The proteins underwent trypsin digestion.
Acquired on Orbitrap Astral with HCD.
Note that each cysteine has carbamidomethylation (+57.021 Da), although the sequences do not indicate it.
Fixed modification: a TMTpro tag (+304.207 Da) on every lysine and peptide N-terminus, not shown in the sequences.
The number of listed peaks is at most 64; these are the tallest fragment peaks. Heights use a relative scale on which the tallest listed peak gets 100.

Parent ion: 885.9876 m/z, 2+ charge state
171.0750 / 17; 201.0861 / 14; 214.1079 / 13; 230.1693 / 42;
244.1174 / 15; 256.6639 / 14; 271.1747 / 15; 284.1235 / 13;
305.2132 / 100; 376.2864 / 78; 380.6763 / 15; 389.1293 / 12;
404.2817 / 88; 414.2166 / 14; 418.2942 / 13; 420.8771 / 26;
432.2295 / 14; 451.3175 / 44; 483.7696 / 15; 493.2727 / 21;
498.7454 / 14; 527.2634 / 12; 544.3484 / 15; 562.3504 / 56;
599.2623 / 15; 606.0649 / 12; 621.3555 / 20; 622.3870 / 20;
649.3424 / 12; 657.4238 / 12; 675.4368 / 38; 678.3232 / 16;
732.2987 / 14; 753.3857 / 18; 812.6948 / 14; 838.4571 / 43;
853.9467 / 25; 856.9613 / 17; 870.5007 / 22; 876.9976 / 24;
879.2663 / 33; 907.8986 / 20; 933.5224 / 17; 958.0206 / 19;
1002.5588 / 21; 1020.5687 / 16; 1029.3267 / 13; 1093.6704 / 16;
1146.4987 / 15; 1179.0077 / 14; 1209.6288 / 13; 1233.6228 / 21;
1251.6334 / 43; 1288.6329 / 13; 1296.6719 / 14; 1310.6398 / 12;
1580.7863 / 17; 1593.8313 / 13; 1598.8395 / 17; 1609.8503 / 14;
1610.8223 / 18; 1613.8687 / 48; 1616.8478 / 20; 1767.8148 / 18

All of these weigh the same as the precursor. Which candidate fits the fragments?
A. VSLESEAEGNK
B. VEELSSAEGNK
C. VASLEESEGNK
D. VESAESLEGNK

C; VASLEESEGNK. Matched fragment ions of the b and y series: 4 for A, 4 for B, 10 for C and 4 for D.

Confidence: very high, 99%
Ion assignments: y_1 at 451.3175 | y_3 at 622.3870 | y_5 at 838.4571 | y_8 at 1209.6288 | y_9 at 1296.6719 | b_1 at 404.2817 | b_3 at 562.3504 | b_4 at 675.4368 | b_6 at 933.5224 | b_7 at 1020.5687 | b_3-H2O at 544.3484 | b_4-H2O at 657.4238 | b_7-H2O at 1002.5588 | a_1 at 376.2864 | p-H2O^2 at 876.9976 | intact tag at 305.2132